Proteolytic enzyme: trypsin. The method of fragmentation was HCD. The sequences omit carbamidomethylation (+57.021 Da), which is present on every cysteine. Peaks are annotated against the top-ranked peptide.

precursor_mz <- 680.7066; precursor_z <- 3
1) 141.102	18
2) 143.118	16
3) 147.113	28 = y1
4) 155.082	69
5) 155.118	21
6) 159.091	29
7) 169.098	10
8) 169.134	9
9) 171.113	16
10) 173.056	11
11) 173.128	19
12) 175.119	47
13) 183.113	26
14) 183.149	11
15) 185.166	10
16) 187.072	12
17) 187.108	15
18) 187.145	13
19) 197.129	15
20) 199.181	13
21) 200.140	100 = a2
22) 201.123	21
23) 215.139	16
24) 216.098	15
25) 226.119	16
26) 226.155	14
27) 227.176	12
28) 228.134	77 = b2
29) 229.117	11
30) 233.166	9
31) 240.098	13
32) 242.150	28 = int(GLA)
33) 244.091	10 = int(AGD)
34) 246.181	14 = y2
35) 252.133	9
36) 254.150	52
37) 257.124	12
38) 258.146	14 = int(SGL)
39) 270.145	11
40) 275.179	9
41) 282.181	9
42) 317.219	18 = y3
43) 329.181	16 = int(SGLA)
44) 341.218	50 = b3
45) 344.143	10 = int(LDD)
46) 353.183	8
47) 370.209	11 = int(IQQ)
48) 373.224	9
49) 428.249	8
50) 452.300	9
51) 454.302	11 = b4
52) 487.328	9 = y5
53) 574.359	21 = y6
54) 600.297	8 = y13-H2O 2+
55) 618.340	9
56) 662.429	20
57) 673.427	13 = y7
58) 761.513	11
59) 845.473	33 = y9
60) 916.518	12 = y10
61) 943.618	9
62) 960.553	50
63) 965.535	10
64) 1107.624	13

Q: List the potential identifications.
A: NIIIQQLDDAAGDVSGLAVK
Estimated probability: 99%

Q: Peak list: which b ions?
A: b2, b3 and b4.

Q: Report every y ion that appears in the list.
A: y1, y2, y3, y5, y6, y7, y9 and y10.

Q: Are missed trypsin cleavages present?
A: None.

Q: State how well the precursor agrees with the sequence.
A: The calculated m/z comes out at 680.7039, for an error of +4.0 ppm.